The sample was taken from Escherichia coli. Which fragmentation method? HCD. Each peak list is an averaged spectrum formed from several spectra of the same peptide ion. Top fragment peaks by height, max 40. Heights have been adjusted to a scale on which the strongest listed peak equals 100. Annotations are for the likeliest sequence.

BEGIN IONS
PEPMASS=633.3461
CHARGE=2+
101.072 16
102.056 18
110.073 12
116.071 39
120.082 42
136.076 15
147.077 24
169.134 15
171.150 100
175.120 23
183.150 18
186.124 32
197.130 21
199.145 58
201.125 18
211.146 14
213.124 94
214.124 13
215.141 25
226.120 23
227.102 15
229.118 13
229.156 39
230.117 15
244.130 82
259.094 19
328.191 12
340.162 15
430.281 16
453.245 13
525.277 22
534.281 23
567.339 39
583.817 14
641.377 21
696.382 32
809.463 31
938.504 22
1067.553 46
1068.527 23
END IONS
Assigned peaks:
* 175.120 = y1 +R
* 430.281 = y4 +ALA
* 567.339 = y5 +H
* 696.382 = y6 +E
* 809.463 = y7 +L
* 938.504 = y8 +E
* 1067.553 = y9 +E
* 534.281 = y9^2
* 583.817 = y10^2 +V
* 199.145 = b2 +VV
* 328.191 = b3 +E
* 525.277 = y9-18^2
* 171.150 = a2
* 102.056 = imm(E)
* 110.073 = imm(H)
Best candidate: VVEELEHALAR
Posterior probability: 0.99
Also possible: n/a
Chemical formula: C55H92N16O18
Cleavages seen: 8 of 10